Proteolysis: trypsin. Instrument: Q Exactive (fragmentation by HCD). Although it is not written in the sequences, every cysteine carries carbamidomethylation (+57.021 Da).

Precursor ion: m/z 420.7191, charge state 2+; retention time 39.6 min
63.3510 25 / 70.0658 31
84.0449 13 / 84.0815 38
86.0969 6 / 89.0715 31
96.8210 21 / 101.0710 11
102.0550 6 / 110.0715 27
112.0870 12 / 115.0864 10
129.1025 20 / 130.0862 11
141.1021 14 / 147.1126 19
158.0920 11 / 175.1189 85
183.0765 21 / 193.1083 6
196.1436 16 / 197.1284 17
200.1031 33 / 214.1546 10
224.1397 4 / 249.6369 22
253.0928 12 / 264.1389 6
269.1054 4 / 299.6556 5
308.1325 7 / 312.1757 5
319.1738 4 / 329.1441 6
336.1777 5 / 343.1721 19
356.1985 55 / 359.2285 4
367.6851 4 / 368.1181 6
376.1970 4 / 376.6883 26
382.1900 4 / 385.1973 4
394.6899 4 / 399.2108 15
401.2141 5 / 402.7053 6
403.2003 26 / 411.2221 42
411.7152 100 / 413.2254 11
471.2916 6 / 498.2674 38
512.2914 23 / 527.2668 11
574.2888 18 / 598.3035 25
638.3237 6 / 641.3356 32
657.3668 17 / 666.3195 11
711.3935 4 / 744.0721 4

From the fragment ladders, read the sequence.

At charge 2+, a precursor m/z of 420.7191 gives a neutral mass of 839.424 Da.

The y ladder begins at 19.018 (water plus a proton) and is read from the C-terminus:
y1 175.1189: +156.1011 = R
y2 312.1757: +137.0568 = H
y3 399.2108: +87.0351 = S
y4 512.2914: +113.0806 = L/I
y5 641.3356: +129.0442 = E
From the final y ion to the whole peptide (MH+): 199.10 = a gap that could be A + Q

From the N-terminus, the b series, with one proton (1.007) as its origin:
b2 200.1031: +199.0958 = a gap that could be A + Q
b3 329.1441: +129.0410 = E
b(n) 666.3195: +337.1754 = a gap, not read here
MH+ less water exceeds the last b ion by 156.10, corresponding to R

Combined: <199.0958>ELSHR. These steps give only the mass of each gap. Leu and Ile weigh the same, so both are written L.

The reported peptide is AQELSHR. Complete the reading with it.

- AQ: calculated 199.096, observed 199.0958
Total: 839.425 Da calculated, 839.424 Da from the precursor.

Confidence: confident
What each peak is: 84.0449 immonium E-H2O, 86.0969 immonium L/I, 101.0710 immonium Q, 102.0550 immonium E, 110.0715 immonium H, 112.0870 immonium R-NH3, 158.0920 y1-NH3, 175.1189 y1, 183.0765 b2-NH3, 200.1031 b2, 312.1757 y2, 329.1441 b3, 376.1970 y6-H2O++, 376.6883 y6-NH3++, 382.1900 y3-NH3, 385.1973 y6++, 399.2108 y3, 411.7152 precursor-H2O++, 512.2914 y4, 638.3237 a6, 641.3356 y5, 666.3195 b6
Apparently also in the isolation window: QLANTHR/2 at m/z 420.23, with 413.2254 y3, 527.2668 y4, 598.3035 y5, 711.3935 y6